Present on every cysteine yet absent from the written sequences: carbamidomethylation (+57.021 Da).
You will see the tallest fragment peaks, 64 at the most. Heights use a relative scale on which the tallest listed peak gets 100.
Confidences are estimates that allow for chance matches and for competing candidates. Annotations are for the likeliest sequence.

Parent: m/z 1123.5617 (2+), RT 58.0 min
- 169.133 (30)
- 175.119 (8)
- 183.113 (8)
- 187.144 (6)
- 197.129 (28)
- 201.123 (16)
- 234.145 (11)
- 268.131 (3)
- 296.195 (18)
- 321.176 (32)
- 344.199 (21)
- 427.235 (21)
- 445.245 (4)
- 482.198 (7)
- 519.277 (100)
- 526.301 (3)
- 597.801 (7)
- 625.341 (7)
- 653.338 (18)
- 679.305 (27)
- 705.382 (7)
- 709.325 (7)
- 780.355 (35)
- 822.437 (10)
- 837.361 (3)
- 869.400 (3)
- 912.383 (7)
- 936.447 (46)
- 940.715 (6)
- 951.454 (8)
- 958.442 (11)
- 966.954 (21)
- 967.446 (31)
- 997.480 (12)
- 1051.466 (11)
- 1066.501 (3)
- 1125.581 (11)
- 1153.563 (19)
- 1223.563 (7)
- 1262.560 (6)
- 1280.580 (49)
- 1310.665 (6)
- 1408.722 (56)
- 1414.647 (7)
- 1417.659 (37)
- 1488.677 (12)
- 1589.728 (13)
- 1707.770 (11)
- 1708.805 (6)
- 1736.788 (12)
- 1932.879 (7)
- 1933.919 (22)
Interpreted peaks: 234.145 = y2, 321.176 = y3, 519.277 = y5, 679.305 = y6, 780.355 = y7, 936.447 = y9, 1051.466 = y10, 1223.563 = y12, 1280.580 = y13, 1417.659 = y14, 709.325 = y14^2, 1488.677 = y15, 1589.728 = y16, 1736.788 = y17, 1932.879 = y19, 966.954 = y19^2, 201.123 = b2, 1310.665 = b13, 1262.560 = y13-H2O, 958.442 = y19-NH3^2, 183.113 = b2-H2O, 296.195 = b3-H2O, 169.133 = int PV-CO, 197.129 = int PV, 344.199 = int PVF, 445.245 = int PVFT, 653.338 = int PVFTAH
Top hit: VTIPVFTAHGTADGVTCPTSSK
How sure: very high
Formula: C97H156N26O33S
Theoretical neutral mass: 2245.1049 Da
Mass error: +1.8 ppm
Matched intensity: 67%
Backbone bonds with an ion: 15 of 21
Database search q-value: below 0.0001
Measured neutral mass: 2245.109 Da

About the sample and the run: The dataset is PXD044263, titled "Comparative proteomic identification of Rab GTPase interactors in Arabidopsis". Species of origin: Arabidopsis thaliana. The sample: strain: Col-0; material: roots; treatment: naphthyl acetic acid; dose: 5 µM; time: 3 days after treatment (17 days growth); medium: 0.3x Murashige and Skoog, 1% sucrose, liquid; extract: anti-GFP co-immunoprecipitation of crosslinked microsomes. Enzyme: trypsin. Instrument: Q Exactive.